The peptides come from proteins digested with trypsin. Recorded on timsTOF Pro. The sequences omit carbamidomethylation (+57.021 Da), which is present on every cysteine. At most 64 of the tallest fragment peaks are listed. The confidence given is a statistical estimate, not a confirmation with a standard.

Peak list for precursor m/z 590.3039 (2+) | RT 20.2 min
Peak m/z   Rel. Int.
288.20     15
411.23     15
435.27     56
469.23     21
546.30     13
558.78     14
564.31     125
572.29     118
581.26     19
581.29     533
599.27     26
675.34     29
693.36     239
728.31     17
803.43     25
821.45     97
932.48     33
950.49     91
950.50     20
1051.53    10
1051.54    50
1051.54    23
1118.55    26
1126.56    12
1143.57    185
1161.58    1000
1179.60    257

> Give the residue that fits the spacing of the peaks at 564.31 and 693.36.
The interval measures 129.05 and matches glutamate (E), residue mass 129.04.

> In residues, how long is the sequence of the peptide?
Residues: 9.

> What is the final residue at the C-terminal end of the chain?
Arginine [R].

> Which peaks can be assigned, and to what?
mz,ion
288.20,y2 +LR
435.27,y3 +F
564.31,y4 +E
693.36,y5 +E
821.45,y6 +K
411.23,y6++
950.49,y7 +E
1051.54,y8 +T
546.30,y4-H2O
675.34,y5-H2O
932.48,y7-H2O
599.27,b5-NH3
728.31,b6-NH3
581.29,prec-H2O++
1179.60,prec

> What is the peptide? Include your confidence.
QTEKEEFLR
Estimated confidence: 99%

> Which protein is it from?
GTP pyrophosphokinase rsh (spoT, A0A0H3C9W6), residues 502 to 510.